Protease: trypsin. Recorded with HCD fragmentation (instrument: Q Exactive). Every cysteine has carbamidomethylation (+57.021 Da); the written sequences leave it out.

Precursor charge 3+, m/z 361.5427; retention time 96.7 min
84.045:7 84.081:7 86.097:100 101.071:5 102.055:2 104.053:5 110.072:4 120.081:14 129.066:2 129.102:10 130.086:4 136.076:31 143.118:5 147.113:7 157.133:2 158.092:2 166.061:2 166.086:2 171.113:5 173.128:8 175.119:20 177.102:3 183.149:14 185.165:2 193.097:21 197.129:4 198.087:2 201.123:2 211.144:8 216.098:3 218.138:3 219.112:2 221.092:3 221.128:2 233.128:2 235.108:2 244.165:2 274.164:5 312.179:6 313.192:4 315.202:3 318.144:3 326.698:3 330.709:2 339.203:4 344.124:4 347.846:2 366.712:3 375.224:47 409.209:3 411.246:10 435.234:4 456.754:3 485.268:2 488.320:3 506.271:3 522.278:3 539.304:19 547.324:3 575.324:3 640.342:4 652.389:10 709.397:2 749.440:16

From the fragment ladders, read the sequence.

For precursor m/z 361.5427 and charge 3+: neutral mass 1081.606 Da.

y ladder, starting at 19.018 for water plus a proton, read from the C-terminus:
y1 175.119: +156.101 = R
y2 312.179: +137.060 = H
y3 411.246: +99.067 = V
y4 539.304: +128.058 = Q
y5 652.389: +113.085 = L/I
y6 749.440: +97.051 = P
Final y -> MH+: 333.17 = a gap of unknown composition

These steps get as far as <333.17>PLQVHR, leaving the gaps open. L is written for L/I.

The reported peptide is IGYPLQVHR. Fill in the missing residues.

333.17 = IGY (calculated 333.169)
Total: 1081.603 Da calculated, 1081.606 Da from the precursor.

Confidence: almost certain
Assignments:
- Imm-Q-NH3, 84.05
- Imm-L/I, 86.10
- Imm-Q, 101.07
- Imm-H, 110.07
- Imm-Y, 136.08
- a2, 143.12
- y1-NH3, 158.09
- b2, 171.11
- y1, 175.12
- internal-PL-CO, 183.15
- internal-GY-CO, 193.10
- internal-PL, 211.14
- internal-GY, 221.09
- y2, 312.18
- internal-GYP, 318.14
- y5(2+), 326.70
- internal-PLQ, 339.20
- y6-NH3(2+), 366.71
- y6(2+), 375.22
- y3, 411.25
- y7(2+), 456.75
- y8(2+), 485.27
- y4-NH3, 522.28
- y4, 539.30
- y5, 652.39
- y6, 749.44